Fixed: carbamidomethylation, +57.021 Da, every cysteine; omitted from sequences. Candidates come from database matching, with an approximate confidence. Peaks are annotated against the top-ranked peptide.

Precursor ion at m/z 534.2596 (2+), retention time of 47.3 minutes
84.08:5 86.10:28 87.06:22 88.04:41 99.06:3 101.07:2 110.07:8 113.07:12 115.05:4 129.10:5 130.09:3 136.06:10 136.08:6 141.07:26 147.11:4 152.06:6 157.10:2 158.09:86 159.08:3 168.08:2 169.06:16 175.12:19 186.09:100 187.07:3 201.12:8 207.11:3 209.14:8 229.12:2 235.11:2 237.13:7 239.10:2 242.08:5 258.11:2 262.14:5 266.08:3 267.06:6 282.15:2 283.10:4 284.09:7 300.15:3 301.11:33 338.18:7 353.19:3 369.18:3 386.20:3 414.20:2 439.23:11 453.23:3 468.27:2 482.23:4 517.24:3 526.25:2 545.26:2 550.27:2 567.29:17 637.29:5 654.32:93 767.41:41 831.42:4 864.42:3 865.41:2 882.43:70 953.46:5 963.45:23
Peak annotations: y1 +R at 175.12; y2 +Y at 338.18; y3 +T at 439.23; y4 +Q at 567.29; y5 +S at 654.32; y6 +I at 767.41; y7 +D at 882.43; y8 +A at 953.46; b2 +NA at 186.09; b3 +D at 301.11; b4 +I at 414.20; y4-NH3 at 550.27; y5-NH3 at 637.29; y7-H2O at 864.42; y7-NH3 at 865.41; b2-H2O at 168.08; b2-NH3 at 169.06; b3-H2O at 283.10; b3-NH3 at 284.09; a1 at 87.06; a2 at 158.09; a4 at 386.20; internal AD-CO at 159.08; internal AD at 187.07; internal IS at 201.12; internal DI at 229.12; internal ADI at 300.15; immonium L/I at 86.10; immonium D at 88.04; immonium Q at 101.07; immonium Y at 136.08
Candidate: NADISQTYR
ID confidence: secure
Mods: none; Elemental formula: C44H70N14O17; Mass error: +0.3 ppm; Intensity explained: 78%; Bonds covered: 8 of 8; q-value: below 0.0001; Neutral mass: 1066.505 Da

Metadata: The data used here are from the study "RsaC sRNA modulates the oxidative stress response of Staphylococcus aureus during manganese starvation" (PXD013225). Organism: Staphylococcus aureus. Conditions of this sample: material: cytoplasmic proteins; method: label-free nanoLC-MS/MS. The peptides come from proteins digested with trypsin.